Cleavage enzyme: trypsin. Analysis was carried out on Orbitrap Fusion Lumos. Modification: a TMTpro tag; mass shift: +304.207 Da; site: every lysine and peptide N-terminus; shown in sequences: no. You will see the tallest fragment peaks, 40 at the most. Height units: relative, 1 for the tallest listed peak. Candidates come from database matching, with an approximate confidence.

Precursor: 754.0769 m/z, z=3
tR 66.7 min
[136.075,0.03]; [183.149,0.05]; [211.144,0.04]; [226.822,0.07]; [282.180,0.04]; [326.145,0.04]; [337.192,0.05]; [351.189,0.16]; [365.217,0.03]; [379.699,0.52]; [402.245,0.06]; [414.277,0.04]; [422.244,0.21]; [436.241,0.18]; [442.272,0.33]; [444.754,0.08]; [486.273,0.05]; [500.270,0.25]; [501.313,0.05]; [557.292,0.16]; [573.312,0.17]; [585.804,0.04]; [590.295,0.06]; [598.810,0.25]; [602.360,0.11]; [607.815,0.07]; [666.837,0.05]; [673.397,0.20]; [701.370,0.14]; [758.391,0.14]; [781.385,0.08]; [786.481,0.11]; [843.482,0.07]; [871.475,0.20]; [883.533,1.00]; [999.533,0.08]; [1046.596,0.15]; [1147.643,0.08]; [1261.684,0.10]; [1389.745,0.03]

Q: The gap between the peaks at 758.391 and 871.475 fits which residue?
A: The peaks are 113.084 apart, matching leucine or isoleucine (L/I) with residue mass 113.084.

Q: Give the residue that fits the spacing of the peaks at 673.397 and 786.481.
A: Between the peaks lies a gap of 113.084, matching leucine or isoleucine (L/I), for which the residue mass is 113.084.

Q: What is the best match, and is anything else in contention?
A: {"HMQGLQNTYPLATVAVGR": 0.99}

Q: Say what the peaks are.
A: 402.245 -> y4, 501.313 -> y5, 602.360 -> y6, 673.397 -> y7, 786.481 -> y8, 883.533 -> y9, 1046.596 -> y10, 1147.643 -> y11, 1261.684 -> y12, 1389.745 -> y13, 442.272 -> b1, 573.312 -> b2, 701.370 -> b3, 351.189 -> b3^2+, 758.391 -> b4, 379.699 -> b4^2+, 871.475 -> b5, 436.241 -> b5^2+, 999.533 -> b6, 500.270 -> b6^2+, 557.292 -> b7^2+, 607.815 -> b8^2+, 598.810 -> b8-H2O^2+, 414.277 -> a1, 843.482 -> a5, 183.149 -> PL-CO internal, 211.144 -> PL internal, 282.180 -> PLA internal, 136.075 -> Y immonium

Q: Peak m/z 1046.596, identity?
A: m/z 1046.596, ion y10, the last 10 residues (YPLATVAVGR), charge 1+.

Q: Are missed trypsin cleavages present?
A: None present.

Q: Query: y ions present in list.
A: y4, y5, y6, y7, y8, y9, y10, y11, y12 and y13.